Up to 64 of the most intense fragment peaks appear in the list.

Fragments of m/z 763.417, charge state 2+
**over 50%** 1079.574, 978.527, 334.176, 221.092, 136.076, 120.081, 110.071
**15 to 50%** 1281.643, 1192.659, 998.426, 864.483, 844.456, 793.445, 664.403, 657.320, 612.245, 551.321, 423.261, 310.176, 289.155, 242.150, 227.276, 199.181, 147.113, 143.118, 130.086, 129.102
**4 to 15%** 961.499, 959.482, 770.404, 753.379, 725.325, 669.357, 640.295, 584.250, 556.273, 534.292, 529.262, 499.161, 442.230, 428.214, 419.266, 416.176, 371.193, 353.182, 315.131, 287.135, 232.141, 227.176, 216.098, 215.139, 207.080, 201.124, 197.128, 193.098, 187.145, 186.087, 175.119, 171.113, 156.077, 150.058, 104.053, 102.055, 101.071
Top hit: YGLLTNAELQIYK
Match confidence: 0.99
Modified residues: none; Monoisotopic mass: 1524.8188 Da; Explained intensity: 67%; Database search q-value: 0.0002; Order not fixed by the main ion series: Y1-G2
Ions assigned: imm Q at 101.071, imm E at 102.055, y1-H2O at 129.102, y1-NH3 at 130.086, imm Y at 136.076, GL-CO internal at 143.118, y1 at 147.113, GL internal at 171.113, NA internal at 186.087, LT-CO internal at 187.145, a2 at 193.098, LT-H2O internal at 197.128, LL-CO internal at 199.181, LT internal at 215.139, TN internal at 216.098, b2 at 221.092, LL internal at 227.176, LQ internal at 242.150, TNA internal at 287.135, y2 at 310.176, NAE internal at 315.131, b3 at 334.176, ELQ-H2O internal at 353.182, ELQ internal at 371.193, TNAE internal at 416.176, y3 at 423.261, NAEL internal at 428.214, AELQ internal at 442.230, y4-NH3 at 534.292, y4 at 551.321, y5 at 664.403, y6 at 793.445, y7 at 864.483, y8-NH3 at 961.499, y8 at 978.527, y9 at 1079.574, y10 at 1192.659

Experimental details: The peptides come from proteins digested with trypsin. The peptide ions were fragmented by HCD.